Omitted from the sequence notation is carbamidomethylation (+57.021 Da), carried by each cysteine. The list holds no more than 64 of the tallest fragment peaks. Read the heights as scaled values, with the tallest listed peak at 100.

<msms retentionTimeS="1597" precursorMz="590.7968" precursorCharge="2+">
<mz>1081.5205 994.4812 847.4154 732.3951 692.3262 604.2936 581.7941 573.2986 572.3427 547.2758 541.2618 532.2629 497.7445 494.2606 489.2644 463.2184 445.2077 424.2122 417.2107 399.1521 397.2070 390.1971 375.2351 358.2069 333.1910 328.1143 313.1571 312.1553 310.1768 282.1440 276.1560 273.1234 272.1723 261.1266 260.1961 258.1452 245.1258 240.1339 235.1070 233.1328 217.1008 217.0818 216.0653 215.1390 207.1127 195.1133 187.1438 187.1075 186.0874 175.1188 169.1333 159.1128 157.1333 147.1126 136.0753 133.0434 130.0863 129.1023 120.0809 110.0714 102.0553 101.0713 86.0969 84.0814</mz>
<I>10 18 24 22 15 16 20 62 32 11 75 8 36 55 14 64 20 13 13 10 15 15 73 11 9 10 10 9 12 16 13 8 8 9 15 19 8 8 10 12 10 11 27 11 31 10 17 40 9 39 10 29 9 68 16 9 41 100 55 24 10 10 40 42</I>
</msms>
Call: VSFDKDVNEK - 99%
Elemental formula: C51H81N13O19
Theoretical neutral mass: 1179.5772 Da
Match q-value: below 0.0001
Source protein: Signal transducer and activator of transcription (Stat1, A0A087WSP5)
Precursor neutral mass: 1179.579 Da
Ion assignments: imm K-NH3 at 84.0814 | imm E at 102.0553 | imm F at 120.0809 | y1-H2O at 129.1023 | y1-NH3 at 130.0863 | y1 at 147.1126 | a2 at 159.1128 | b2 at 187.1075 | y2-H2O at 258.1452 | y2 at 276.1560 | y3 at 390.1971 | y7++ at 424.2122 | y4 at 489.2644 | y8++ at 497.7445 | y9-H2O++ at 532.2629 | y9++ at 541.2618 | precursor-H2O++ at 581.7941 | y5 at 604.2936 | b6 at 692.3262 | y6 at 732.3951 | y7 at 847.4154 | y8 at 994.4812 | y9 at 1081.5205

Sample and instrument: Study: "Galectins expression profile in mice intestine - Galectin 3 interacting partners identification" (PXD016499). Sample species: Mus musculus. Sample details: strain: C57BL/6; material: jejunum enterocytes. Proteolysis: trypsin. Fragmentation mode: HCD.